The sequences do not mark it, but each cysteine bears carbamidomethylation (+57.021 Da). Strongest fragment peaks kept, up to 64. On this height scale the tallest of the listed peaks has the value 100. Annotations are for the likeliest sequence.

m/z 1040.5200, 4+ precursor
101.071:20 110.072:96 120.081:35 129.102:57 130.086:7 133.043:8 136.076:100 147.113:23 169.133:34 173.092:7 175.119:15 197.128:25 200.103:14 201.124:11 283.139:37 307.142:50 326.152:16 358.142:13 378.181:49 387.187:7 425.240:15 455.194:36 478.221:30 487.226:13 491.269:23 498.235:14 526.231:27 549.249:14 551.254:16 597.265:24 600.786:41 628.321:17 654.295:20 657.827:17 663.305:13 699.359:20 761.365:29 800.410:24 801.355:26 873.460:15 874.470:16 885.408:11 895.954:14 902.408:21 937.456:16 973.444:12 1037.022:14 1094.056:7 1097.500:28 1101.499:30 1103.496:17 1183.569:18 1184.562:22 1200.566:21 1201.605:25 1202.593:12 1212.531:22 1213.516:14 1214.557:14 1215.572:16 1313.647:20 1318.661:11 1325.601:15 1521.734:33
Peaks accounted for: 147.113 (y1); 307.142 (y2); 378.181 (y3); 491.269 (y4); 628.321 (y5); 699.359 (y6); 800.410 (y7); 937.456 (y8); 1097.500 (y9); 549.249 (y9++); 1212.531 (y10); 1325.601 (y11); 663.305 (y11++); 1521.734 (y13); 761.365 (y13++); 129.102 (y1-H2O); 130.086 (y1-NH3); 654.295 (y11-H2O++); 169.133 (int. PV-CO); 173.092 (int. TA); 197.128 (int. PV); 200.103 (int. AQ); 201.124 (int. IS); 283.139 (int. PGQ); 425.240 (int. PVID); 101.071 (imm(Q)); 110.072 (imm(H)); 120.081 (imm(F)); 133.043 (imm(C(cam))); 136.076 (imm(Y))
Candidates, best first:
  PQEAAQFTSQVIILNHPGQISAGYSPVIDCHTAHIACK (70%)
  QPEAAQFTSQVIILNHPGQISAGYSPVIDCHTAHIACK (20%)
Two adjacent residues could be the other way round.
Neutral mass: 4158.051 Da

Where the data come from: The sample analysed here came from Homo sapiens. The data were collected using HCD fragmentation.